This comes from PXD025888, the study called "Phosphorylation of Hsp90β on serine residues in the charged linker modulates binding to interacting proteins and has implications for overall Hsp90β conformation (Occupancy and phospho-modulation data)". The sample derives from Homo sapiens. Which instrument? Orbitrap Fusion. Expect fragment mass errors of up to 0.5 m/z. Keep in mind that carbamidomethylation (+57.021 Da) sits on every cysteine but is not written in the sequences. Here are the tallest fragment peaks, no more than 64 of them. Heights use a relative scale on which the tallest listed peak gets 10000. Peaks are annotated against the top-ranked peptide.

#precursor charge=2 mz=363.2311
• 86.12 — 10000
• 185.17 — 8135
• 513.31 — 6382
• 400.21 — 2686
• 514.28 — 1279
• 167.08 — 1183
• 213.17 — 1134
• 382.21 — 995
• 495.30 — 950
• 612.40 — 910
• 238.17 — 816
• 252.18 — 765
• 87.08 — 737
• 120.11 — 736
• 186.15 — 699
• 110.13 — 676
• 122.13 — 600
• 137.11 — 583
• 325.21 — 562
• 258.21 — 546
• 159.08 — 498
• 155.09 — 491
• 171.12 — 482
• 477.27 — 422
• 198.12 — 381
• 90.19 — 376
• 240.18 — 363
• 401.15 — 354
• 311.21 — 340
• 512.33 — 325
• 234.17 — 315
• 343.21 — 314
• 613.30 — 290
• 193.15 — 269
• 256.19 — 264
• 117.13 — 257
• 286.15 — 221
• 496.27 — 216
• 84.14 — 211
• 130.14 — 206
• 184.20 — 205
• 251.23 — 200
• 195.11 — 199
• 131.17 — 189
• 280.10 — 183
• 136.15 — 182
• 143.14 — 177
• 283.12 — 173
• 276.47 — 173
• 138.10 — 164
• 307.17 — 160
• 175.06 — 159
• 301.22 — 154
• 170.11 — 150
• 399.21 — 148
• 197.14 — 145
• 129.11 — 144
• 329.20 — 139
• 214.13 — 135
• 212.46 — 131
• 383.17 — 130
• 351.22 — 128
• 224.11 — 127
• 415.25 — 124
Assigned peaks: y2+ = 256.19, y3+ = 343.21, y4+ = 400.21, y5+ = 513.31, y6+ = 612.40, b2+ = 213.17, y1-H2O+ = 167.08, y2-H2O+ = 238.17, y3-H2O+ = 325.21, y4-H2O+ = 382.21, y5-H2O+ = 495.30, y1+ or a2+ = 185.17, y4+ iso1 = 401.15, y5+ iso1 = 514.28, y6+ iso1 = 613.30
Proposed sequence: LVLGSAR[Label:13C(6)15N(4)]
Confidence: 0.99
Mods: a heavy SILAC label on R7 | Precursor error: +0.8 ppm